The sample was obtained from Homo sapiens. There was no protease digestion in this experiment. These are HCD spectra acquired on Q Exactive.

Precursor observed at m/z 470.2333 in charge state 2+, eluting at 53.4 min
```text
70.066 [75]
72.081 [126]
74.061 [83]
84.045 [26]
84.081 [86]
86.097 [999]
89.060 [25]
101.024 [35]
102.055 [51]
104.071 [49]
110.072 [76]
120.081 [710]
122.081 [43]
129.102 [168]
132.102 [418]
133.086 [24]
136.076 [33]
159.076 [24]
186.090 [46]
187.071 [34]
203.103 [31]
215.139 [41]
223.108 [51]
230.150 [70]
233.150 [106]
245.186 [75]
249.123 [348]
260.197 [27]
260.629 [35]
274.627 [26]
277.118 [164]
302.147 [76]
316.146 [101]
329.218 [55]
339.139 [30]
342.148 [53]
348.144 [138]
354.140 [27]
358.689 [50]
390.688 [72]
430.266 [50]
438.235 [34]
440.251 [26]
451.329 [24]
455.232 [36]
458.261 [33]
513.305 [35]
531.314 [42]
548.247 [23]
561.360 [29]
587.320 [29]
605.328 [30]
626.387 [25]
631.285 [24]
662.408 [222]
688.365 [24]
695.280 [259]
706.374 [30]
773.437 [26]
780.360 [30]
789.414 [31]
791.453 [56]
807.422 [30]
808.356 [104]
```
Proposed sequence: SEHPPM[+15.9949]IL (0.95)
Modifications: oxidation on M6
Elemental formula: C41H66N10O13S
Precursor mass error: -1.2 ppm
Explained intensity: 40%
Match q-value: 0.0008
From protein: WD repeat domain phosphoinositide-interacting protein 2 (WIPI2, Q9Y4P8)
Residues: 444-451
Labelled peaks:
```text
70.066 [75] <immonium P>
72.081 [126] <?>
74.061 [83] <?>
84.045 [26] <immonium E-18>
84.081 [86] <?>
86.097 [999] <immonium L/I>
89.060 [25] <?>
101.024 [35] <?>
102.055 [51] <immonium E>
104.071 [49] <?>
110.072 [76] <immonium H>
120.081 [710] <?>
122.081 [43] <?>
129.102 [168] <?>
132.102 [418] <y1>
133.086 [24] <?>
136.076 [33] <?>
159.076 [24] <?>
186.090 [46] <?>
187.071 [34] <?>
203.103 [31] <?>
215.139 [41] <?>
223.108 [51] <?>
230.150 [70] <?>
233.150 [106] <?>
245.186 [75] <y2>
249.123 [348] <?>
260.197 [27] <?>
260.629 [35] <?>
274.627 [26] <b5^2+>
277.118 [164] <?>
302.147 [76] <?>
316.146 [101] <?>
329.218 [55] <?>
339.139 [30] <b6-18^2+>
342.148 [53] <PPM[+15.9949] internal>
348.144 [138] <b6^2+>
354.140 [27] <b3>
358.689 [50] <?>
390.688 [72] <?>
430.266 [50] <?>
438.235 [34] <prec-64^2+>
440.251 [26] <?>
451.329 [24] <?>
455.232 [36] <PPM[+15.9949]I internal>
458.261 [33] <?>
513.305 [35] <?>
531.314 [42] <?>
548.247 [23] <b5>
561.360 [29] <?>
587.320 [29] <?>
605.328 [30] <?>
626.387 [25] <?>
631.285 [24] <b6-64>
662.408 [222] <?>
688.365 [24] <?>
695.280 [259] <b6>
706.374 [30] <?>
773.437 [26] <?>
780.360 [30] <?>
789.414 [31] <?>
791.453 [56] <?>
807.422 [30] <?>
808.356 [104] <?>
```
Probably co-isolated: FETKVTTL, charge 2, m/z 469.76; its peaks: y2 233.150, b2 277.118, y5 561.360, b5 605.328, y6 662.408, b6 706.374, y7 791.453, b7 807.422